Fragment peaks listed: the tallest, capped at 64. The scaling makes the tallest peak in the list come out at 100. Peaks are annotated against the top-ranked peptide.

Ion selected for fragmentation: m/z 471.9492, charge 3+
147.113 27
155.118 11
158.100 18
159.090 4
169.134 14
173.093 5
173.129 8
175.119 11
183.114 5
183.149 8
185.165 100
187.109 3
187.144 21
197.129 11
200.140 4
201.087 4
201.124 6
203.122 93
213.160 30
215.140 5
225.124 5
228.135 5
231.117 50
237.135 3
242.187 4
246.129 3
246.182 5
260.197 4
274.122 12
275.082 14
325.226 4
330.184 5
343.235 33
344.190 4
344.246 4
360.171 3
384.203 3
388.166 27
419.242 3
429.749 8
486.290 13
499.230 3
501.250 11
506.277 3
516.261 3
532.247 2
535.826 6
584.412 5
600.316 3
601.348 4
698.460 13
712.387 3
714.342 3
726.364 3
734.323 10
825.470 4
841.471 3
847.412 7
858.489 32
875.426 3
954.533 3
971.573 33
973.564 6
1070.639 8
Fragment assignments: 185.165 (a2); 203.122 (int. VM-CO); 231.117 (int. VM); 971.573 (y8); 343.235 (y3); 858.489 (y7); 213.160 (b2); 147.113 (y1); 388.166 (int. LC(cam)N); 275.082 (int. C(cam)N); 169.134 (int. PV-CO); 486.290 (y8^2); 698.460 (y6); 274.122 (int. LC(cam)); 197.129 (int. PV); 501.250 (int. LC(cam)NL); 1070.639 (y9); 429.749 (y7^2); 535.826 (y9^2); 330.184 (int. VMV); 246.182 (y2); 228.135 (int. NL); 584.412 (y5); 601.348 (y10^2); 242.187 (int. LK); 200.140 (int. NL-CO); 325.226 (y3-H2O); 246.129 (int. LC(cam)-CO); 516.261 (int. C(cam)NLK)
ID: IVMVLC(cam)NLKPVK
Match probability: 99%
Mods: carbamidomethylation on C6
Molecular formula: C64H116N16O15S2
Calculated mass: 1412.8247 Da
Error: +0.7 ppm
Explained intensity: 75%
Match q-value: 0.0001
Source protein: Endothelial-monocyte activating polypeptide II (692809, Q2F6A4)
Protein positions: 193-204
Protein's organism: Bombyx mori
Residues whose order the peaks leave open: I1-V2, L8-K9

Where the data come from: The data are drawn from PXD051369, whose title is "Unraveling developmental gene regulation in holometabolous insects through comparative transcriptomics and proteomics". The biological source of the sample is Bombyx mori. Sample conditions: material: whole animal; time: egg, freshly laid (white); stage: egg. Digestion enzyme: trypsin. The instrument was Orbitrap Exploris 480, and the fragmentation method was HCD.